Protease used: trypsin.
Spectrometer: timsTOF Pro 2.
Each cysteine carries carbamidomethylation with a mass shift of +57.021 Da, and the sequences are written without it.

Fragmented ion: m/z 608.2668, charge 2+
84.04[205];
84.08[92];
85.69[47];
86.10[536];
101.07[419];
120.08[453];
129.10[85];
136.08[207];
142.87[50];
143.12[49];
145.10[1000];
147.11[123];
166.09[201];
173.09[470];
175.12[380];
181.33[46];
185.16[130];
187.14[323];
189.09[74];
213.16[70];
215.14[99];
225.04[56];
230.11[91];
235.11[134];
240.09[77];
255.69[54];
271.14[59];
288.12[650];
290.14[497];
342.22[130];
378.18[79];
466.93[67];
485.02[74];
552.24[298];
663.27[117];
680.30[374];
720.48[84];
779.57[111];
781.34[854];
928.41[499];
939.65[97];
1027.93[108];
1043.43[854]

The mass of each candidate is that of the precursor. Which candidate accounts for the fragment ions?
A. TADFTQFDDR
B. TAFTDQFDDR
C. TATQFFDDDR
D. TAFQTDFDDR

Answer A: TADFTQFDDR. Count the b and y ions that match: 9 for A, 6 for B, 4 for C and 5 for D.

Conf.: secure
Matched peaks: imm(Q-NH3) = 84.04, imm(Q) = 101.07, imm(F) = 120.08, a2+ = 145.10, b2+ = 173.09, y1+ = 175.12, int TQ = 230.11, b3+ = 288.12, y2+ = 290.14, y4+ = 552.24, y5-NH3+ = 663.27, y5+ = 680.30, y6+ = 781.34, y7+ = 928.41, y8+ = 1043.43